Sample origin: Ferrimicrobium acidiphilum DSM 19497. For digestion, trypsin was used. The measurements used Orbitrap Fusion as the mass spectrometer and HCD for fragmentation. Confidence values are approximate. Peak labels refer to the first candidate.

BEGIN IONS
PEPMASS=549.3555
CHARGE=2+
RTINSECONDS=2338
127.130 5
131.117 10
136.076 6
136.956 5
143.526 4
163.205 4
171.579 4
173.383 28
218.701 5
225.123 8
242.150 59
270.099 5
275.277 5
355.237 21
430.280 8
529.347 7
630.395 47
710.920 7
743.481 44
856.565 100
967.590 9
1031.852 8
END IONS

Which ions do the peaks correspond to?
430.280 is y4, 529.347 is y5 +V, 630.395 is y6 +T, 743.481 is y7 +L, 856.565 is y8 +L, 242.150 is b2 +LQ, 355.237 is b3 +L, 967.590 is y9-NH3, 225.123 is b2-NH3

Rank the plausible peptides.
LQLLTVLAAR
Certainty: very high
Alternatives: none

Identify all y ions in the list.
y4, y5, y6, y7 and y8.

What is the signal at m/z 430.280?
Peak at m/z 430.280, assigned y4: the last 4 residues (LAAR), charge 1+.

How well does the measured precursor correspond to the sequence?
The m/z calculates to 549.3557, so the error is -0.3 ppm.